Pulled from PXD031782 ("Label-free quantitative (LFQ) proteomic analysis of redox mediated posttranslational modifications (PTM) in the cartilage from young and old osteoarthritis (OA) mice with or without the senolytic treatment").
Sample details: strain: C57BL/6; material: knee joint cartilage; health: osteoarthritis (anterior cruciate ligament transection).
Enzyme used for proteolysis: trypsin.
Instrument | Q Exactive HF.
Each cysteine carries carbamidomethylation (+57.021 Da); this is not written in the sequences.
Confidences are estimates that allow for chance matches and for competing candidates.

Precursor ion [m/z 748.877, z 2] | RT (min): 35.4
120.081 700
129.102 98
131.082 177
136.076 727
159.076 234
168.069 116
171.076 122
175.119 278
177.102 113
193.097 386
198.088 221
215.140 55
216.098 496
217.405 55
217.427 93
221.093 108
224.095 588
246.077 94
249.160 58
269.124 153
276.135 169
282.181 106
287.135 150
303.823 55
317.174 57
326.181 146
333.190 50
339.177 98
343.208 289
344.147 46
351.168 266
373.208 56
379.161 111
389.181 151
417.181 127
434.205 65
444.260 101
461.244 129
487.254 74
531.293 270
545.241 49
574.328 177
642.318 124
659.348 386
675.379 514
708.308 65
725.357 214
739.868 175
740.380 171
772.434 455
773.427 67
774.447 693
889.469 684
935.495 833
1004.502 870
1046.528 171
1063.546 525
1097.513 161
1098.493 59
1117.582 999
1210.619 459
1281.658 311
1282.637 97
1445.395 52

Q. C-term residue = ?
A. R (arginine).

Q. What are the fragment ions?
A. 175.119 y(1) +R; 343.208 y(3) +PA; 444.260 y(4) +T; 531.293 y(5) +S; 659.348 y(6) +Q; 772.434 y(7) +L; 935.495 y(8) +Y; 1063.546 y(9) +Q; 1210.619 y(10) +F; 1281.658 y(11) +A; 216.098 b(2) +QS; 287.135 b(3) +A; 434.205 b(4) +F; 326.181 y(3)-NH3; 642.318 y(6)-NH3; 1046.528 y(9)-NH3; 198.088 b(2)-H2O; 269.124 b(3)-H2O; 417.181 b(4)-NH3; 545.241 b(5)-NH3; 708.308 b(6)-NH3; 739.868 parent-H2O(2+); 131.082 int SA-CO; 159.076 int SA; 276.135 int FQ; 120.081 immonium F; 136.076 immonium Y

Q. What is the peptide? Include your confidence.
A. QSAFQYLQSTPAR (confidence 99%)